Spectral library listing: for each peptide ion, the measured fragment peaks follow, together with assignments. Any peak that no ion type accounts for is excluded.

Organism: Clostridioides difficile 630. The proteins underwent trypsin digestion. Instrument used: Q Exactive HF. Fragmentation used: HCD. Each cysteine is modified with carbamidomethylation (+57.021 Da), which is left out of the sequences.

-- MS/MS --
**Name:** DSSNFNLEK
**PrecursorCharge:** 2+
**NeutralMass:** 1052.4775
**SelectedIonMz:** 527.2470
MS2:
102.055 | 1051 imm. E
120.081 | 2749 imm. F
129.103 | 4038 y1-H2O
130.087 | 3123 y1-NH3
147.113 | 4614 y1
175.072 | 10000 a2
184.073 | 272 int(SN-H2O)
185.056 | 2891 b2-H2O
200.140 | 365 int(NL-CO)
202.082 | 1555 int(SN)
203.067 | 2898 b2
228.135 | 728 int(NL)
234.124 | 324 int(NF-CO)
243.135 | 314 int(LE)
258.145 | 2693 y2-H2O
262.119 | 2529 int(NF)
272.088 | 1791 b3-H2O
276.156 | 3147 y2
357.177 | 417 int(NLE)
375.205 | 787 int(FNL)
376.163 | 923 int(NFN)
389.241 | 2203 y3
463.195 | 699 int(SNFN)
486.257 | 1116 y4-NH3
489.246 | 266 int(NFNL)
503.283 | 3284 y4
650.353 | 5083 y5
747.369 | 1074 y6-NH3
764.396 | 3523 y6
834.404 | 975 y7-NH3
851.426 | 5332 y7
Confidence: 0.99

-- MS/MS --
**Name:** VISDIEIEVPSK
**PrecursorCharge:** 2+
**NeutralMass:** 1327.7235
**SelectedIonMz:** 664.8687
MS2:
102.055 | 696 imm. E
129.103 | 1442 y1-H2O
130.087 | 604 y1-NH3
147.113 | 1296 y1
185.165 | 10000 a2
197.129 | 383 int(VP)
201.124 | 957 int(IS)
203.066 | 320 int(SD)
213.160 | 2854 b2
215.139 | 789 int(IE-CO)
229.119 | 550 int(DI)
234.145 | 991 y2
243.134 | 1332 int(IE)
300.194 | 376 b3
313.187 | 793 y3-H2O
316.150 | 1193 int(ISD)
331.198 | 7061 y3
342.204 | 219 int(IEV)
354.167 | 472 int(EIE-H2O)
356.218 | 203 int(IEI)
372.178 | 844 int(EIE)
397.209 | 222 b4-H2O
415.220 | 1196 b4
430.266 | 1925 y4
445.195 | 1572 int(SDIE)
471.247 | 616 int(DIEI)
485.261 | 375 int(IEIE)
672.391 | 1213 y6
783.423 | 209 y7-H2O
801.434 | 1910 y7
914.520 | 817 y8
1029.543 | 740 y9
1116.580 | 4146 y10
Confidence: 0.99

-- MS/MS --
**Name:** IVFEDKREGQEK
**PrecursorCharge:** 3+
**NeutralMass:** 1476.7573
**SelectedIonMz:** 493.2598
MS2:
102.055 | 354 imm. E
120.081 | 4126 imm. F
129.103 | 6348 y1-H2O
130.086 | 2181 y1-NH3
147.113 | 2761 y1
185.165 | 6465 a2
213.160 | 1742 b2
258.146 | 639 y2-H2O
276.154 | 387 y2
392.148 | 425 int(FED)
422.542 | 368 y10^3
429.229 | 467 y7-NH3^2
437.743 | 3835 y7^2
495.253 | 1548 y8^2
559.777 | 1270 y9^2
624.308 | 784 y10-H2O^2
624.804 | 1654 y10-NH3^2
633.310 | 10000 y10^2
682.848 | 2764 y11^2
728.364 | 553 y6-H2O
746.381 | 547 y6
874.469 | 714 y7
989.504 | 483 y8
1118.544 | 575 y9
Confidence: 0.99

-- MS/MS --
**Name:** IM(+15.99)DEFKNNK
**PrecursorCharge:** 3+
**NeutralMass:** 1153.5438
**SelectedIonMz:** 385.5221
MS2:
102.056 | 878 imm. E
120.081 | 5068 imm. F
129.103 | 10000 y1-H2O
130.087 | 1592 y1-NH3
147.113 | 1932 y1
197.129 | 1318 b2-CH4SO
261.157 | 341 y2
325.687 | 279 y5^2
358.173 | 304 y3-NH3
375.198 | 1121 y3
376.156 | 303 b3
381.201 | 239 y6-H2O^2
392.114 | 337 int(M(+15.99)DE)
447.721 | 238 y7^2
489.240 | 906 y8-CH4SO^2
503.294 | 356 y4
521.237 | 732 y8^2
650.362 | 1141 y5
779.408 | 269 y6
Confidence: 0.99

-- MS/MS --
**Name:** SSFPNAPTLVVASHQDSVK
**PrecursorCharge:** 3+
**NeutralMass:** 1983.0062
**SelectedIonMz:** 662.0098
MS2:
110.072 | 163 imm. H
120.081 | 10000 imm. F
129.103 | 1058 y1-H2O
130.087 | 461 y1-NH3
147.077 | 350 a2
147.113 | 731 y1
157.060 | 278 b2-H2O
171.113 | 177 int(VA)
175.072 | 442 b2
181.096 | 183 int(PT-H2O)
184.109 | 370 int(PN-CO)
199.108 | 180 int(PT)
212.103 | 3003 int(PN)
245.129 | 134 int(FP)
283.140 | 2223 int(PNA)
294.182 | 514 int(PTL-H2O)
304.130 | 985 b3-H2O
312.192 | 406 int(PTL)
333.214 | 510 y3
383.267 | 199 int(LVVA)
411.260 | 489 int(PTLV)
436.222 | 147 y8^2
485.751 | 162 y9^2
554.968 | 424 y16^3
576.302 | 729 y5
581.368 | 190 int(PTLVVA)
591.826 | 143 y11^2
594.325 | 526 int(PNAPTL)
690.879 | 1160 y13^2
691.380 | 1202 y13^2 isotope
713.363 | 734 y6
726.394 | 517 y14^2
783.420 | 167 y15^2
800.391 | 1176 y7
871.425 | 1938 y8
970.497 | 2311 y9
1069.565 | 1368 y10
1182.647 | 384 y11
1283.692 | 149 y12
1380.749 | 966 y13
Confidence: 0.99